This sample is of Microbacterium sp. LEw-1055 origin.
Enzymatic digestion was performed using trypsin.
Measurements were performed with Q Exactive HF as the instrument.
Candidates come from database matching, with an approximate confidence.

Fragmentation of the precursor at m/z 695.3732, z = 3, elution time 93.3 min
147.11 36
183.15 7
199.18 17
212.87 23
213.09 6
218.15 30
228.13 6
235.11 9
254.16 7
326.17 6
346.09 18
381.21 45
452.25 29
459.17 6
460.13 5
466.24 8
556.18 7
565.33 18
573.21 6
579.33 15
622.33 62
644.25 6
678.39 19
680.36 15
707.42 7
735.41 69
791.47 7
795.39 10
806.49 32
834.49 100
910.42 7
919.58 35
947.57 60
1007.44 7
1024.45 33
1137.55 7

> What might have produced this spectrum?
1) GVPRPDLVLLNDDDLAYAK (confident)

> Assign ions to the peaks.
147.11  y1
213.09  internal PD
218.15  y2
228.13  internal LN
235.11  internal AY
254.16  internal PR
326.17  internal PDL
346.09  internal DDD
381.21  y3
452.25  y4
459.17  internal DDDL
460.13  internal NDDD
466.24  internal PRPD
565.33  y5
579.33  internal PRPDL
622.33  b6
678.39  internal PRPDLV
680.36  y6
707.42  a7
735.41  b7
795.39  y7
806.49  a8
834.49  b8
910.42  y8
919.58  a9
947.57  b9
1007.44  y9-NH3
1024.45  y9
1137.55  y10

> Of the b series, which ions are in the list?
b6, b7, b8 and b9.

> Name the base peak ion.
For m/z 834.49, the assignment is b8: the first 8 residues (GVPRPDLV), charge 1+.

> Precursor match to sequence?
That is an error of +1.3 ppm, since the calculated m/z is 695.3723.

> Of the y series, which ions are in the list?
y1, y2, y3, y4, y5, y6, y7, y8, y9 and y10.